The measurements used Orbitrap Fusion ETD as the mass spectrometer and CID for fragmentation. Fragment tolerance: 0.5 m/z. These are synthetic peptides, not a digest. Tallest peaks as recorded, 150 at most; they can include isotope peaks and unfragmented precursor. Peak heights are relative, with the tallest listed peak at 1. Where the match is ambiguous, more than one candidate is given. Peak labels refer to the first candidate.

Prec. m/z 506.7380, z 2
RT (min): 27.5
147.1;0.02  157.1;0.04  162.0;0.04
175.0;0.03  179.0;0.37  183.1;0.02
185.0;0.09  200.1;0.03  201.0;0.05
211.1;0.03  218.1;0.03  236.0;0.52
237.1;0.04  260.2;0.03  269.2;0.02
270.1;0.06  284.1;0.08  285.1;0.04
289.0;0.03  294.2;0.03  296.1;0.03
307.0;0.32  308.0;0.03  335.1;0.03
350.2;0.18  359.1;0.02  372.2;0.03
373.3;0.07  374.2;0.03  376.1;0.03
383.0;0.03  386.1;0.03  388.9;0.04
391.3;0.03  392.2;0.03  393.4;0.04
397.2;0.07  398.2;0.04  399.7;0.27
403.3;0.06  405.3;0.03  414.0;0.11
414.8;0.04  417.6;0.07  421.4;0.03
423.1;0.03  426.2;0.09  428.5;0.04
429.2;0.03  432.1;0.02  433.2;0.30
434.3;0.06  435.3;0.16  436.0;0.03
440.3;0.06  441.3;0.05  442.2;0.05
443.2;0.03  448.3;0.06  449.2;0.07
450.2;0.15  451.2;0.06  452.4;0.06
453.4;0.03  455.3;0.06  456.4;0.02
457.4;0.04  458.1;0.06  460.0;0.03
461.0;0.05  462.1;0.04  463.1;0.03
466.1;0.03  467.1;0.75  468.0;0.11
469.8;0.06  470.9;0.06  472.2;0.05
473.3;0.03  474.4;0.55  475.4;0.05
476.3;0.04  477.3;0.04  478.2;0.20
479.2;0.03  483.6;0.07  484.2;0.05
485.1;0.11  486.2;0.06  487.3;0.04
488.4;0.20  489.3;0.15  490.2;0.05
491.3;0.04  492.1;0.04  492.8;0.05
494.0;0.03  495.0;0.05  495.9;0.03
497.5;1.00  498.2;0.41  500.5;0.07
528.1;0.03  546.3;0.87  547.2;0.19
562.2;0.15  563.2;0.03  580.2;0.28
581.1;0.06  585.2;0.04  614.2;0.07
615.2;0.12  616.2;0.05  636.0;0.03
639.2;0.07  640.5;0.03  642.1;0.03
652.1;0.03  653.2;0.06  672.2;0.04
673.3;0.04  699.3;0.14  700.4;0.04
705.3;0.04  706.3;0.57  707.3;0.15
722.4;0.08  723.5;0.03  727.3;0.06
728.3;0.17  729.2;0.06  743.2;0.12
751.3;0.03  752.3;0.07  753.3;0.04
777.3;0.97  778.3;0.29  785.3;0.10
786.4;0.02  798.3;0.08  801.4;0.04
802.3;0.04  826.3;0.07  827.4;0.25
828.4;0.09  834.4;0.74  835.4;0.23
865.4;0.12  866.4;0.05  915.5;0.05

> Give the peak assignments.
179.0: y1 +C[Carbamidomethyl] | 236.0: y2 +G | 307.0: y3 +A | 467.1: y4 +C[Carbamidomethyl] | 580.2: y5 +I | 743.2: y6 +Y | 270.1: b2 +RL | 433.2: b3 +Y | 546.3: b4 +I | 706.3: b5 +C[Carbamidomethyl] | 777.3: b6 +A | 834.4: b7 +G | 562.2: y5-H2O | 497.5: p-H2O 2+ | 434.3: b3 13C | 468.0: y4 13C | 547.2: b4 13C | 563.2: y5-H2O 13C | 581.1: y5 13C | 707.3: b5 13C | 778.3: b6 13C | 835.4: b7 13C

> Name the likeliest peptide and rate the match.
RLYIC[Carbamidomethyl]AGC[Carbamidomethyl] - high, 99%

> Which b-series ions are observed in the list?
b2, b3, b4, b5, b6 and b7.